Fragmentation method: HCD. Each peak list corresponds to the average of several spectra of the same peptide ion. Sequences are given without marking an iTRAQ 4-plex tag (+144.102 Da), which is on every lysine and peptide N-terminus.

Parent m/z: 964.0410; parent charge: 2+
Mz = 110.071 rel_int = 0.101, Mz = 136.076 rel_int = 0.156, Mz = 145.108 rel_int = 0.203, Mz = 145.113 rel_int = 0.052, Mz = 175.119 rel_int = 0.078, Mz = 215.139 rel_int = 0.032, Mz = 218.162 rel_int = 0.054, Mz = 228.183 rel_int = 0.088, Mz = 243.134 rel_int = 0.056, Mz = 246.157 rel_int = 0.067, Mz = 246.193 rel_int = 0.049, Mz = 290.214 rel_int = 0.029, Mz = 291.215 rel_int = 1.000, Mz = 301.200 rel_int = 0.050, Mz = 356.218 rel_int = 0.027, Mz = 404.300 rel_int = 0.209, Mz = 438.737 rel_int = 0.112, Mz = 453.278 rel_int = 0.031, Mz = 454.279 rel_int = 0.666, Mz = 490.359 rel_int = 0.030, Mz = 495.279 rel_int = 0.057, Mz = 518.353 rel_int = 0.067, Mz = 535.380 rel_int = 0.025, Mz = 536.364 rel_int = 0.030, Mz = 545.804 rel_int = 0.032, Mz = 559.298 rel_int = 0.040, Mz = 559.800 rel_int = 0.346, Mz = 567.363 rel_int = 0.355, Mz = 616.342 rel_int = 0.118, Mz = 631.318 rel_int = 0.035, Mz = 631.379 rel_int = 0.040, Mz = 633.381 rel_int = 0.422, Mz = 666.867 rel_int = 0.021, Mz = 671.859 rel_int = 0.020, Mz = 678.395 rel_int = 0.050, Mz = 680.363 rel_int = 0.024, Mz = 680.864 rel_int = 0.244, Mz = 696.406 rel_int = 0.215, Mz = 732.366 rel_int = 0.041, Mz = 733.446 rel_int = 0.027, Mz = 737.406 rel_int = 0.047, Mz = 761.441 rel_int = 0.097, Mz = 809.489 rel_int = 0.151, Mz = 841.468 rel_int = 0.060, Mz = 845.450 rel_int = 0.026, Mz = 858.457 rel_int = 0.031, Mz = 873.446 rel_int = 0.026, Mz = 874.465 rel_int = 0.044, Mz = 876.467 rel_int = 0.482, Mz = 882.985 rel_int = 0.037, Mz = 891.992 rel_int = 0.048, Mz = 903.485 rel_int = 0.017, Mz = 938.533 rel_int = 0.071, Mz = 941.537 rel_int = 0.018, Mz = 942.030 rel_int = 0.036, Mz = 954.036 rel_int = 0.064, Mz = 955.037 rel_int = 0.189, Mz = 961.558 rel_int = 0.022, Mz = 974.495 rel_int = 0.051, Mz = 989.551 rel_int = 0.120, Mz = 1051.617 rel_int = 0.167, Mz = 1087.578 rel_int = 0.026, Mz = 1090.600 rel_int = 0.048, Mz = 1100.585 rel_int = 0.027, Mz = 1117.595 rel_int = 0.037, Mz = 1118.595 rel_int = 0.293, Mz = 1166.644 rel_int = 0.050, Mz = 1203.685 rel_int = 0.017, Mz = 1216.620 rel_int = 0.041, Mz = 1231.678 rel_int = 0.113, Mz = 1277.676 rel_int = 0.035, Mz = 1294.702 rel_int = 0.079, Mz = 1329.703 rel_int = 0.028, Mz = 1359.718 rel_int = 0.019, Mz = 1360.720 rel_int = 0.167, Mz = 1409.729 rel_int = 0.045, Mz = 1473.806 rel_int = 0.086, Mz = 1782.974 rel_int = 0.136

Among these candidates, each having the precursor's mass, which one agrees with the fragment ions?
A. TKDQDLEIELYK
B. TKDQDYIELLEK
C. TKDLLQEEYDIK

It is A, TKDQDLEIELYK.

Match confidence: firm
Fragment assignments: [(291.215, "y1"), (454.279, "y2"), (567.363, "y3"), (696.406, "y4"), (809.489, "y5"), (938.533, "y6"), (1051.617, "y7"), (1166.644, "y8"), (1294.702, "y9"), (1409.729, "y10"), (841.468, "y11^2"), (246.157, "b1"), (518.353, "b2"), (633.381, "b3"), (761.441, "b4"), (876.467, "b5"), (989.551, "b6"), (495.279, "b6^2"), (1118.595, "b7"), (559.800, "b7^2"), (1231.678, "b8"), (616.342, "b8^2"), (1360.720, "b9"), (680.864, "b9^2"), (1473.806, "b10"), (737.406, "b10^2"), (678.395, "y4-H2O"), (1277.676, "y9-NH3"), (858.457, "b5-H2O"), (1100.585, "b7-H2O"), (671.859, "b9-H2O^2"), (218.162, "a1"), (490.359, "a2"), (733.446, "a4"), (961.558, "a6"), (1090.600, "a7"), (1203.685, "a8"), (955.037, "precursor-H2O^2"), (215.139, "int. LE-CO"), (243.134, "int. LE"), (356.218, "int. LEI"), (631.318, "int. KDQD"), (136.076, "immonium Y"), (145.108, "tag ion")]